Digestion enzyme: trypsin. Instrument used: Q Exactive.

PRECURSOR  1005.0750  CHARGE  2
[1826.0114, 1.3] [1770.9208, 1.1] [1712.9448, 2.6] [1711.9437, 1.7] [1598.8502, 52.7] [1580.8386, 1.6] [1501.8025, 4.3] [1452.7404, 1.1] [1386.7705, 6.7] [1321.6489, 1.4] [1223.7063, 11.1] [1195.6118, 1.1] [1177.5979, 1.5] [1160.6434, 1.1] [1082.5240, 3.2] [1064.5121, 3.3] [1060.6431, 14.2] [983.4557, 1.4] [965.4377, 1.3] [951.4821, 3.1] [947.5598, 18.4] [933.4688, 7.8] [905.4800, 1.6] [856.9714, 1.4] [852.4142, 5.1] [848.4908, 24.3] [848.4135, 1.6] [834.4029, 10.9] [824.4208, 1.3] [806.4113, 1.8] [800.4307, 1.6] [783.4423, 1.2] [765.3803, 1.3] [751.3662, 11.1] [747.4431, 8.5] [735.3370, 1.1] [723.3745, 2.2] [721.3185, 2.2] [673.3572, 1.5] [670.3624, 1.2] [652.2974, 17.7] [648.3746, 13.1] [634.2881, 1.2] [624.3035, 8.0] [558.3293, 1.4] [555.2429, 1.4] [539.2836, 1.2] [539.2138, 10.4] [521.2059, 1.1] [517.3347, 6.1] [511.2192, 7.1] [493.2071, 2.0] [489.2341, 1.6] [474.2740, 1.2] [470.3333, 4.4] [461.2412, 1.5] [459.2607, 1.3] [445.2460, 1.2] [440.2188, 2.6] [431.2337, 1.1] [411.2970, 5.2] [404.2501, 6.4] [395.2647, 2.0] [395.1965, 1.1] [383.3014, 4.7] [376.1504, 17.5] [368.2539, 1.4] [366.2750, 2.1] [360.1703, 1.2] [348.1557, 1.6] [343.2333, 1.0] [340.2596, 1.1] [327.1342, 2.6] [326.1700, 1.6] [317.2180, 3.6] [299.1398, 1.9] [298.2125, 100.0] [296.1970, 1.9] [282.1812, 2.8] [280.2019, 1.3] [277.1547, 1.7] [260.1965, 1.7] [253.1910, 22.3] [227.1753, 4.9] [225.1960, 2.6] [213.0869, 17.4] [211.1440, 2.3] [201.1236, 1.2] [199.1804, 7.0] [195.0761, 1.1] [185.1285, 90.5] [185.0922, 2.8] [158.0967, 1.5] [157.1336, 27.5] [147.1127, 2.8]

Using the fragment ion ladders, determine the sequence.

Given a precursor m/z of 1005.0750 and a charge of 2+, the neutral mass equals 2008.135 Da.

Here is the y series, read from the C-terminus and starting from water plus a proton (19.018):
y1 147.1127: +128.0949 = K
y2 260.1965: +113.0838 = L/I
y3 317.2180: +57.0215 = G
y4 404.2501: +87.0321 = S
y5 517.3347: +113.0846 = L/I
y6 648.3746: +131.0399 = M
y7 747.4431: +99.0685 = V
y8 848.4908: +101.0477 = T
y9 947.5598: +99.0690 = V
y10 1060.6431: +113.0833 = L/I
y11 1223.7063: +163.0632 = Y
y12 1386.7705: +163.0642 = Y
y13 1501.8025: +115.0320 = D
y14 1598.8502: +97.0477 = P
y15 1711.9437: +113.0935 = L/I
Gap between the last y ion and the whole peptide (MH+): 297.20 = a stretch that the mass alone does not identify

b ions read from the N-terminal end; the starting point is a proton (1.007):
b2 185.1285: +184.1212 = possibly A + L/I (order not shown)
b3 298.2125: +113.0840 = L/I
b4 411.2970: +113.0845 = L/I

The steps fix <gap 184.1212>LLPDYYLVTVMLSGLK, where a mass stands for residues that they leave open. L stands for leucine or isoleucine, which have the same mass.

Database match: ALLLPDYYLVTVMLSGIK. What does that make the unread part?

184.1212: AL, 184.121 by calculation
Whole peptide: calculated 2008.132 Da, measured 2008.135.

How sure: confident
Labelled peaks: 147.1127: y1, 157.1336: a2, 185.0922: int PD-CO, 185.1285: b2, 199.1804: int LL-CO, 201.1236: int VT, 211.1440: int LP, 213.0869: int PD, 227.1753: int LL, 260.1965: y2, 277.1547: int YL, 280.2019: b3-H2O, 298.2125: b3, 299.1398: int YY-CO, 317.2180: y3, 326.1700: int LPD, 327.1342: int YY, 340.2596: int LLL, 376.1504: int PDY, 383.3014: a4, 404.2501: y4, 411.2970: b4, 431.2337: int VTVM, 440.2188: int YYL, 445.2460: int TVML, 489.2341: int LPDY, 517.3347: y5, 539.2138: int PDYY, 539.2836: int YYLV, 555.2429: int DYYL, 648.3746: y6, 652.2974: int PDYYL, 747.4431: y7, 751.3662: int PDYYLV, 848.4908: y8, 947.5598: y9, 1060.6431: y10, 1223.7063: y11, 1386.7705: y12, 1501.8025: y13, 1580.8386: y14-H2O, 1598.8502: y14, 1711.9437: y15, 1712.9448: y15 M+1